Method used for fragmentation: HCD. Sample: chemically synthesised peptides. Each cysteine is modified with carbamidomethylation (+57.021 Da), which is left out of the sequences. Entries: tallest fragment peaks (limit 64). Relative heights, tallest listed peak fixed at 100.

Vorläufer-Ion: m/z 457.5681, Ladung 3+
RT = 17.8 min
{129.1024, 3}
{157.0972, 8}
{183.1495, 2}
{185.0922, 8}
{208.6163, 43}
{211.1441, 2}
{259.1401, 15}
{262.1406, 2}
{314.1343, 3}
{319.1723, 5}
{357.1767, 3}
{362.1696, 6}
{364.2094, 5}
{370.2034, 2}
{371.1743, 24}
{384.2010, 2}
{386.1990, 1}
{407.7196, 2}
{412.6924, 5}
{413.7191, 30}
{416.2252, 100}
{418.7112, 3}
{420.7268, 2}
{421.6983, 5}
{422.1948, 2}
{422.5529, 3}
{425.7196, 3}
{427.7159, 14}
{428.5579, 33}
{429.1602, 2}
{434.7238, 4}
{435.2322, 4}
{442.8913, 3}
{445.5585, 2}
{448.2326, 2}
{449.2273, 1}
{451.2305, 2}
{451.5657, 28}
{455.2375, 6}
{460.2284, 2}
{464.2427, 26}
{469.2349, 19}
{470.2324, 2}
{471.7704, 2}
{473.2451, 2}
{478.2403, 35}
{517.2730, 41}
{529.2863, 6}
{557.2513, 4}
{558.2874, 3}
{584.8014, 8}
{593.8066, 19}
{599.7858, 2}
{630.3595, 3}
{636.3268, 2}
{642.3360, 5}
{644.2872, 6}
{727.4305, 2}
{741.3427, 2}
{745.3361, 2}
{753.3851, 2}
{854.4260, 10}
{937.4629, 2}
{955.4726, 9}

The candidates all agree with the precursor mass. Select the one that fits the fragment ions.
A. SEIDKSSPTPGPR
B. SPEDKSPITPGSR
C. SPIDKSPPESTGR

B, i.e. SPEDKSPITPGSR.

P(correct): 0.99
Annotation: 319.1723 = y3, 416.2252 = y4, 208.6163 = y4(2+), 517.2730 = y5, 259.1401 = y5(2+), 630.3595 = y6, 364.2094 = y7(2+), 471.7704 = y9(2+), 529.2863 = y10(2+), 593.8066 = y11(2+), 642.3360 = y12(2+), 428.5579 = y12(3+), 185.0922 = b2, 314.1343 = b3, 429.1602 = b4, 557.2513 = b5, 644.2872 = b6, 741.3427 = b7, 371.1743 = b7(2+), 854.4260 = b8, 427.7159 = b8(2+), 955.4726 = b9, 478.2403 = b9(2+), 584.8014 = y11-H2O(2+), 362.1696 = b7-H2O(2+), 418.7112 = b8-H2O(2+), 937.4629 = b9-H2O, 469.2349 = b9-H2O(2+), 157.0972 = a2, 451.5657 = prec-H2O(3+), 183.1495 = internal PI-CO, 211.1441 = internal PI